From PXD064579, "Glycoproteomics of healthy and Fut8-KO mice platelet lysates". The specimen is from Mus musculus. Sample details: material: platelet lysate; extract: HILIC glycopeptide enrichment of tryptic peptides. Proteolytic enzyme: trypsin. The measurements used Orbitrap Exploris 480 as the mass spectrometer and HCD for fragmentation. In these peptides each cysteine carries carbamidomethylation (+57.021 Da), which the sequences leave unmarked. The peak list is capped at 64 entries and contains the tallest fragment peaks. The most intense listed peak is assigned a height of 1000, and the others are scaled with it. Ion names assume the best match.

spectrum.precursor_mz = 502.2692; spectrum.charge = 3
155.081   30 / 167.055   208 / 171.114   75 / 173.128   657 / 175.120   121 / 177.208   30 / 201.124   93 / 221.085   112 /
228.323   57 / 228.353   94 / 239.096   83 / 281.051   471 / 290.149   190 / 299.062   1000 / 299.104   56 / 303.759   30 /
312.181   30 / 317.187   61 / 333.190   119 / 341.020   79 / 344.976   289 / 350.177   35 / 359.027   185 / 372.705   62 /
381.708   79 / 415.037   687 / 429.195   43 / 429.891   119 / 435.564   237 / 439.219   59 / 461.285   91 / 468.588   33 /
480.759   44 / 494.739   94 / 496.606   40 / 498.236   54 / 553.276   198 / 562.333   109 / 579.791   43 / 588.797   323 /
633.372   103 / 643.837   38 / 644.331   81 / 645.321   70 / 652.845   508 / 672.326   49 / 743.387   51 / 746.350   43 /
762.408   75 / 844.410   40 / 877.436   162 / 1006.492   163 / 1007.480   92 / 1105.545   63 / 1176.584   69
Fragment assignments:
y1 +R	175.120
y3 +GT	333.190
y4 +K	461.285
y5 +T	562.333
y6 +A	633.372
y6^2	317.187
y7 +E	762.408
y7^2	381.708
y8 +D	877.436
y8^2	439.219
y9 +E	1006.492
y10 +V	1105.545
y10^2	553.276
y11 +A	1176.584
y11^2	588.797
y12^2 +K	652.845
y12^3	435.564
y13^3 +V	468.588
b2 +TV	201.124
b7	743.387
y7-H2O^2	372.705
y9-H2O^2	494.739
y11-H2O^2	579.791
y12-H2O^2	643.837
y12-NH3^2	644.331
a2	173.128
internal-AV	171.114
Putative peptide: TVKAVEDEATKGTR (prob. 0.99)
Modifications: none
Calculated monoisotopic mass: 1503.7893 Da
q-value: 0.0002
Protein's organism: Mus musculus
Precursor neutral mass: 1503.786 Da